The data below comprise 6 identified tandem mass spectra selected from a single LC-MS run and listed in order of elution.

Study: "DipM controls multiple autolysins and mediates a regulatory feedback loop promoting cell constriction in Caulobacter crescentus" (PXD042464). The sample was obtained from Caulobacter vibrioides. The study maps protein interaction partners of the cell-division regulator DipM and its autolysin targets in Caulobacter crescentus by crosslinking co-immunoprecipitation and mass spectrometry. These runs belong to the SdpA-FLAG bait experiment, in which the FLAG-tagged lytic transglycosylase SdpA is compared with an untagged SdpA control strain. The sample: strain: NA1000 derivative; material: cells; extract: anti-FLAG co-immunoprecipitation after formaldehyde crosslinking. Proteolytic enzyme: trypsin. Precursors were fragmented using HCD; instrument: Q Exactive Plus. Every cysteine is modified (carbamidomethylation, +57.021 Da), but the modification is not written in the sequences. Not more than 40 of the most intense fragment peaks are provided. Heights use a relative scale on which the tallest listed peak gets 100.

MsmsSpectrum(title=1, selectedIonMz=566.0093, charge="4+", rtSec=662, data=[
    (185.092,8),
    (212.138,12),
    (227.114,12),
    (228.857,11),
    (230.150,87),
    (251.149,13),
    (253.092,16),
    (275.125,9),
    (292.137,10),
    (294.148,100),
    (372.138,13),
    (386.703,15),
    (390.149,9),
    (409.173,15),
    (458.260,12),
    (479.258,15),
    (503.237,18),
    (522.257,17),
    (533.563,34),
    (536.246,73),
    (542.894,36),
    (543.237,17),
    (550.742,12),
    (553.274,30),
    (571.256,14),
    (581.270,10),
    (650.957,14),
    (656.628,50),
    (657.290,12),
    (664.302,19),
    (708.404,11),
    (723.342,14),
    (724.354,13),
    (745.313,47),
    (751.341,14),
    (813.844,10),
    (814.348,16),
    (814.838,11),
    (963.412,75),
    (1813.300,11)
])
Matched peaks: 294.148 (y2), 230.150 (y2-CH4SO), 963.412 (b8), 536.246 (b4), 656.628 (b16+++), 745.313 (b12++), 542.894 (b13+++), 664.302 (b5), 503.237 (internal HDHL), 522.257 (y4), 814.348 (b13++ isotope), 253.092 (internal DH), 479.258 (internal DHLI), 386.703 (y6++), 409.173 (y3), 751.341 (b6), 723.342 (a6), 251.149 (internal HL), 550.742 (b9++), 227.114 (b2-NH3), 458.260 (y4-CH4SO), 708.404 (y6-CH4SO), 813.844 (b13++), 581.270 (y9++), 390.149 (internal DHH), 275.125 (internal HH), 185.092 (internal SP)
Assignment: SRYEQSPDHHHDHLIDM(ox)K [0.99]
Calculated mass: 2260.0080 Da

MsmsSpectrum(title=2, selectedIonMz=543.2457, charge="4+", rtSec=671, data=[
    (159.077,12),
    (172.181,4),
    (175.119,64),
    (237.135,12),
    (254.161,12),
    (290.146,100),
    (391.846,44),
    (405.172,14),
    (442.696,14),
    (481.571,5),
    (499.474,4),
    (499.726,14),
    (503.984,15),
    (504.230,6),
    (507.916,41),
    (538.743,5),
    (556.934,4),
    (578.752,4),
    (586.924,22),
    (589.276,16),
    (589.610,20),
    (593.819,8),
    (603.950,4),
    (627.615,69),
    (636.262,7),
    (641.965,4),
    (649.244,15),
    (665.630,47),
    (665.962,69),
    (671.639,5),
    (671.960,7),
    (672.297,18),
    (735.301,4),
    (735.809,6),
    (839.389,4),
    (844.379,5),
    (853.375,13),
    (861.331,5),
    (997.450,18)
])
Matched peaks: 290.146 (y2), 627.615 (b18+++), 665.962 (b19+++), 175.119 (y1), 391.846 (y9+++), 507.916 (b15+++), 586.924 (y16+++), 589.610 (b17+++ isotope), 997.450 (b11), 589.276 (b17+++), 649.244 (y5), 405.172 (y3), 159.077 (b2), 254.161 (internal PR), 636.262 (y10-NH3++), 861.331 (y7), 538.743 (p-H2O++++), 578.752 (y9-NH3++)
Assignment: SAPRPGGGAMDRRPDEDDDR [0.90]
Calculated mass: 2168.9617 Da

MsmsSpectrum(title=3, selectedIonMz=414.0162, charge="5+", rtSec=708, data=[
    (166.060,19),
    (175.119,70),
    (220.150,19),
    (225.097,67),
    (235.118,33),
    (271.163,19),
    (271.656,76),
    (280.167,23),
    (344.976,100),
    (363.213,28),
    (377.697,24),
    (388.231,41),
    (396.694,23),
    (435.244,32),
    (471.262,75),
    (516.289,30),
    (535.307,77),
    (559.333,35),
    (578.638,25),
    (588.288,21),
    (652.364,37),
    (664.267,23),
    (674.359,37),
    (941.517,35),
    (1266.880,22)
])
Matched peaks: 535.307 (y9++), 271.656 (y4-NH3++), 471.262 (y8++), 225.097 (internal SH), 674.359 (y5), 652.364 (y11++), 559.333 (y4), 941.517 (y8), 235.118 (internal PH), 435.244 (y11+++), 363.213 (internal PHK), 280.167 (y4++)
Assignment: VFSHYEPHKGPIDQQRK [0.90]
Calculated mass: 2065.0494 Da

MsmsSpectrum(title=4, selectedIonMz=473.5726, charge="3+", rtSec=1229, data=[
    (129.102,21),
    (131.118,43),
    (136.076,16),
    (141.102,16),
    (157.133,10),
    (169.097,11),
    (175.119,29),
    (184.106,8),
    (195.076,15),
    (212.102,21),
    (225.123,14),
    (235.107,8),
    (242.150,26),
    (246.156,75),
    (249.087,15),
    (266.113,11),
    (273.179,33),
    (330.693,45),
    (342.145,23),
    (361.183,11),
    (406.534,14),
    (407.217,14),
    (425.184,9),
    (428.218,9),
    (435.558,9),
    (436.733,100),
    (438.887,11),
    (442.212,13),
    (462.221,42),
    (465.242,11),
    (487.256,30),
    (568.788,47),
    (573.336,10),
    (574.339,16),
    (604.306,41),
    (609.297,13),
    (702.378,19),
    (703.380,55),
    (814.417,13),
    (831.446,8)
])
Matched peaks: 436.733 (y7++), 568.788 (y9++), 330.693 (y5++), 604.306 (y10++), 273.179 (y4++), 487.256 (y8++), 175.119 (y1), 212.102 (b2), 136.076 (imm. Y), 141.102 (internal PA-CO), 195.076 (b2-NH3), 169.097 (internal PA), 266.113 (b3-NH3), 428.218 (y7-NH3++), 435.558 (y11+++), 184.106 (a2), 235.107 (internal AY)
Assignment: NPAYTPDDLTRR [0.99]
Calculated mass: 1417.6950 Da

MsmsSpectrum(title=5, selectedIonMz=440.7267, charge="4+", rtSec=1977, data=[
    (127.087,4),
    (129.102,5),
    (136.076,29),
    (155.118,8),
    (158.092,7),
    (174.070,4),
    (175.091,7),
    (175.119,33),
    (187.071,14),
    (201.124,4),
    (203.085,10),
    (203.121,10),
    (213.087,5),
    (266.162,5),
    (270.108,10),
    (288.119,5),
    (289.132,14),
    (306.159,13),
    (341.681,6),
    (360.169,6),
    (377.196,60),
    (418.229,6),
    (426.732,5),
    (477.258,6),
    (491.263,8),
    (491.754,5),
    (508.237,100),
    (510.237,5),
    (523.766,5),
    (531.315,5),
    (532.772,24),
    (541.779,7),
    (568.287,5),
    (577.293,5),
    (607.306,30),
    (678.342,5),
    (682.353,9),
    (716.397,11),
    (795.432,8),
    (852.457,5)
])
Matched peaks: 508.237 (y4), 377.196 (y3), 175.119 (y1), 607.306 (y5), 532.772 (b10-H2O++), 187.071 (internal GE), 289.132 (y2-NH3), 306.159 (y2), 203.085 (internal MA), 270.108 (internal GET-H2O), 682.353 (b6), 795.432 (b7), 541.779 (b10++), 175.091 (internal MA-CO), 158.092 (y1-NH3), 360.169 (y3-NH3), 341.681 (b6++), 577.293 (b11++), 678.342 (y6), 288.119 (internal GET), 568.287 (b11-H2O++), 852.457 (b8), 266.162 (b2), 426.732 (b8++), 127.087 (b3+++)
Assignment: HKLTSDLGETAVMAMR [0.99]
Calculated mass: 1758.8757 Da

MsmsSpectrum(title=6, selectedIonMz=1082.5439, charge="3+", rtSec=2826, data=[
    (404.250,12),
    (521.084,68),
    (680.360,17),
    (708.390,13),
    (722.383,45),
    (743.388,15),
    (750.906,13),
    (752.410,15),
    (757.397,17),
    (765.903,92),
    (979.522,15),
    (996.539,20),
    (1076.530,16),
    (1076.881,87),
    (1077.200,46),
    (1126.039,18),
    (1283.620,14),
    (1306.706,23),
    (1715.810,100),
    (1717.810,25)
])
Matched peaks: 1715.810 (y15), 765.903 (b14++), 1076.881 (p-NH3+++), 722.383 (b13++), 1306.706 (b12), 996.539 (b9), 680.360 (y6), 757.397 (b14-NH3++), 1076.530 (b19++), 979.522 (y9), 1283.620 (b23++), 404.250 (y4)
Assignment: KADVPRETVPVNHSPYFDVDEAVFETGVK [0.90]
Calculated mass: 3244.6041 Da